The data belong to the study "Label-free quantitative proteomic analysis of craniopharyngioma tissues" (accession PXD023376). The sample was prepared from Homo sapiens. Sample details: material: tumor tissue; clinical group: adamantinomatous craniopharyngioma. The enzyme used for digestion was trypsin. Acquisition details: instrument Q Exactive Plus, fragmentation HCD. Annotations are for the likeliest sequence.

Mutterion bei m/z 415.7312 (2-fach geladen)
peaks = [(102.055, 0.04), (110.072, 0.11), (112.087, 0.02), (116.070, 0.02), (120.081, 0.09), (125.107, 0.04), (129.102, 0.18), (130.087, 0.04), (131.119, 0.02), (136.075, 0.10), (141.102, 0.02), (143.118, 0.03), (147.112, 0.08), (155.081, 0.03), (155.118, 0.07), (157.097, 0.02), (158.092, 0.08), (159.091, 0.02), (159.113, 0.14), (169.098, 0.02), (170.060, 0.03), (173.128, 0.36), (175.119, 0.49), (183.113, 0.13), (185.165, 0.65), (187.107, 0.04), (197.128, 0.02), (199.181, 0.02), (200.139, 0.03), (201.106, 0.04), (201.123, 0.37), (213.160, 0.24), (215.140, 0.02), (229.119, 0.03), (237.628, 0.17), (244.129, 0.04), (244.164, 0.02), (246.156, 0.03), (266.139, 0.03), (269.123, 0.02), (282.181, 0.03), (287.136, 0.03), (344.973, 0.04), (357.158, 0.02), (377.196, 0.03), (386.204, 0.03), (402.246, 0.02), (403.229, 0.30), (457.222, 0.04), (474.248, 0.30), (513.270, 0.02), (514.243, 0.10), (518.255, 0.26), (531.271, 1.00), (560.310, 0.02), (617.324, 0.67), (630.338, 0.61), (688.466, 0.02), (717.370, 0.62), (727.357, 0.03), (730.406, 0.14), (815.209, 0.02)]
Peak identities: y1 +R 175.119, y2 +A 246.156, y3 +M 377.196, y4 +P 474.248, y4^2+ 237.628, y5 +G 531.271, y5^2+ 266.139, y6 +V 630.338, y7 +S 717.370, b2 +LS 201.123, y1-NH3 158.092, y4-NH3 457.222, y5-NH3 514.243, b2-H2O 183.113, b3-H2O 282.181, a2 173.128, VG-CO internal 129.102, GP internal 155.081, VG internal 157.097, SV-CO internal 159.113, SV-H2O internal 169.098, SV internal 187.107, SVG internal 244.129, GPMA internal 357.158, Imm-R-NH3 112.087
Best candidate: LSVGPMAR - near certain, 99%
Mods: none
Elemental formula: C35H63N11O10S
Theoretical neutral mass: 829.4480 Da
Precursor mass error: -0.2 ppm
Explained intensity: 59%
Bond coverage: 7 of 7
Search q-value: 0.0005
From protein: Fatty-acid amide hydrolase 1 (FAAH, O00519)